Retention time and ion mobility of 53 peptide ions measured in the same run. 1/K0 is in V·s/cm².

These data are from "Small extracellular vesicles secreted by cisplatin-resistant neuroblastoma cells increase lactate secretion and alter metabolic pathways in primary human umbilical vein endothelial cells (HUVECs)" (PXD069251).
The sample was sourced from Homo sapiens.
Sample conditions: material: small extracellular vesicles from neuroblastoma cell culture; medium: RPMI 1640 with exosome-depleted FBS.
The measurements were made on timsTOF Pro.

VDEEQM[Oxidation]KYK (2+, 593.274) RT 8.9 min; 1/K0 = 0.886
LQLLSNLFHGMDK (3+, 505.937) RT 44.0 min; 1/K0 = 0.792
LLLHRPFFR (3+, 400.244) RT 23.9 min; 1/K0 = 0.753
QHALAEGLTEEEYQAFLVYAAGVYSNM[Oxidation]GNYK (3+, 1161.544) RT 54.1 min; 1/K0 = 1.289
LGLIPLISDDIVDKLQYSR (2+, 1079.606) RT 55.7 min; 1/K0 = 1.321
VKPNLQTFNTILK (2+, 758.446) RT 32.6 min; 1/K0 = 1.043
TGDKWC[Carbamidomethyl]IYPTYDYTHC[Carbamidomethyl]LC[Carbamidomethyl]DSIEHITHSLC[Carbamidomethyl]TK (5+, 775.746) RT 47.6 min; 1/K0 = 0.929
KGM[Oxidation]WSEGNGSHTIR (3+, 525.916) RT 9.8 min; 1/K0 = 0.840
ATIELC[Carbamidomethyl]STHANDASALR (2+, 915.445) RT 22.2 min; 1/K0 = 1.112
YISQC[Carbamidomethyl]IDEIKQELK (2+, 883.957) RT 34.5 min; 1/K0 = 1.146
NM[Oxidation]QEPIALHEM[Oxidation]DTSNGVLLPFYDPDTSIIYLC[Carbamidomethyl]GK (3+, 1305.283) RT 53.4 min; 1/K0 = 1.130
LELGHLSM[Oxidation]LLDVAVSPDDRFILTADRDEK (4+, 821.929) RT 50.9 min; 1/K0 = 1.043
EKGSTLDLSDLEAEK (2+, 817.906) RT 28.3 min; 1/K0 = 1.053
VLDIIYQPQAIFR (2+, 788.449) RT 48.8 min; 1/K0 = 1.049
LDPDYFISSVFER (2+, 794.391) RT 54.0 min; 1/K0 = 1.057
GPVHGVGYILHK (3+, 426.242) RT 17.4 min; 1/K0 = 0.737
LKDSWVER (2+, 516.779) RT 14.4 min; 1/K0 = 0.838
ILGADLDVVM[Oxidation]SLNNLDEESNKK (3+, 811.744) RT 43.5 min; 1/K0 = 1.006
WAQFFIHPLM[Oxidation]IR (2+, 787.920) RT 44.2 min; 1/K0 = 1.093
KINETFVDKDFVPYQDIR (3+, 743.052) RT 33.4 min; 1/K0 = 0.910
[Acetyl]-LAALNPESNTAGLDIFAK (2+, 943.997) RT 50.4 min; 1/K0 = 1.137
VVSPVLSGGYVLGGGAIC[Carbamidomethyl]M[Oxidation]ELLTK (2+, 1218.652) RT 50.7 min; 1/K0 = 1.305
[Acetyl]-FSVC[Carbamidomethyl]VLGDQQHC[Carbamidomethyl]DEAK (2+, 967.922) RT 32.7 min; 1/K0 = 1.191
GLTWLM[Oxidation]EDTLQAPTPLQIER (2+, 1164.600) RT 50.1 min; 1/K0 = 1.242
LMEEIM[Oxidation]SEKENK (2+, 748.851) RT 14.2 min; 1/K0 = 1.016
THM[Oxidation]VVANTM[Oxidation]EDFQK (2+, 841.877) RT 13.4 min; 1/K0 = 1.049
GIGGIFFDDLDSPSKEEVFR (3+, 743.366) RT 47.0 min; 1/K0 = 0.933
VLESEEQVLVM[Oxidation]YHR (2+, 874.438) RT 28.2 min; 1/K0 = 1.143
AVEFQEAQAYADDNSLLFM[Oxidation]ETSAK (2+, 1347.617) RT 43.2 min; 1/K0 = 1.314
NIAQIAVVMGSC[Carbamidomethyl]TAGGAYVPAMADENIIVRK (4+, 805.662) RT 41.9 min; 1/K0 = 1.045
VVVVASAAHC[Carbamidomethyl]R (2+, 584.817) RT 11.3 min; 1/K0 = 0.930
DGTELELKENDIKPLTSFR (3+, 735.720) RT 34.8 min; 1/K0 = 0.966
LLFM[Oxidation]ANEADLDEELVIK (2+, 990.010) RT 48.5 min; 1/K0 = 1.192
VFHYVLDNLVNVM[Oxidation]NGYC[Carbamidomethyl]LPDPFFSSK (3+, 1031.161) RT 55.0 min; 1/K0 = 1.041
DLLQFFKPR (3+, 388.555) RT 42.4 min; 1/K0 = 0.728
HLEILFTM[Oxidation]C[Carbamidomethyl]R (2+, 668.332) RT 29.7 min; 1/K0 = 0.952
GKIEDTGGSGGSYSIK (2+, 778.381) RT 13.5 min; 1/K0 = 0.997
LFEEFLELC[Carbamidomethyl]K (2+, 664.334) RT 47.8 min; 1/K0 = 0.956
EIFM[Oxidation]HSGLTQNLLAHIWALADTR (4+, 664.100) RT 55.1 min; 1/K0 = 0.881
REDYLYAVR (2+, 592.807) RT 20.1 min; 1/K0 = 0.918
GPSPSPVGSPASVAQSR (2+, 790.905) RT 19.4 min; 1/K0 = 1.003
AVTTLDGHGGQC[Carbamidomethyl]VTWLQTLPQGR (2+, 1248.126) RT 36.8 min; 1/K0 = 1.280
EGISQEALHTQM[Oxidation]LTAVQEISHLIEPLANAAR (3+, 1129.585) RT 55.6 min; 1/K0 = 1.265
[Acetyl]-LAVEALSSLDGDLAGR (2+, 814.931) RT 51.8 min; 1/K0 = 1.111
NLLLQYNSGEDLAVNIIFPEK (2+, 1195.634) RT 56.2 min; 1/K0 = 1.296
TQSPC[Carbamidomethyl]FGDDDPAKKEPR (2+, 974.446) RT 13.1 min; 1/K0 = 1.110
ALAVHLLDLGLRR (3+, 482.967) RT 36.0 min; 1/K0 = 0.792
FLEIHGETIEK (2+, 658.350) RT 24.2 min; 1/K0 = 0.966
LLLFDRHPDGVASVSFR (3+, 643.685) RT 36.2 min; 1/K0 = 0.852
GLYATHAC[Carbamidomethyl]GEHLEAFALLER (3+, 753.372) RT 36.4 min; 1/K0 = 0.932
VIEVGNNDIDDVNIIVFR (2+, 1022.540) RT 49.0 min; 1/K0 = 1.170
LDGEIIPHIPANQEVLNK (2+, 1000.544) RT 35.3 min; 1/K0 = 1.182
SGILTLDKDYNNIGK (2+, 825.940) RT 29.9 min; 1/K0 = 1.104